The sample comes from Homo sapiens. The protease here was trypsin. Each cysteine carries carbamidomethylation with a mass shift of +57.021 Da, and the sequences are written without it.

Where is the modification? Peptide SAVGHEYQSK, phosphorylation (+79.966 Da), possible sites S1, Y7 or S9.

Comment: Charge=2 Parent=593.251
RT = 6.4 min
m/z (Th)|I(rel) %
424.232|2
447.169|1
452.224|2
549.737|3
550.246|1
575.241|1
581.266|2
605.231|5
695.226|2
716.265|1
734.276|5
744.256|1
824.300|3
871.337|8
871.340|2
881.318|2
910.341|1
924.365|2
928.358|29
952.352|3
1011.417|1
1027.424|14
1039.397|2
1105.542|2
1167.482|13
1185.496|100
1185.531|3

What is seen for b7+ at 824.300 and b8+ at 952.352 fits Y7 and does not fit S9. What is seen for y6+ at 871.337, y7+ at 928.358 and y8+ at 1027.424 fits Y7 and does not fit S1. Modified at Y7: SAVGHEY(ph)QSK.

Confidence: 99%
Identified fragments: 424.232 = a5+, 452.224 = b5+, 549.737 = y9++, 581.266 = b6+, 605.231 = y4+, 716.265 = y5-H2O+, 734.276 = y5+, 824.300 = b7+, 871.337 = y6+, 910.341 = y7-H2O+, 924.365 = a8+, 928.358 = y7+, 952.352 = b8+, 1027.424 = y8+, 1039.397 = b9+, 1185.496 = precursor+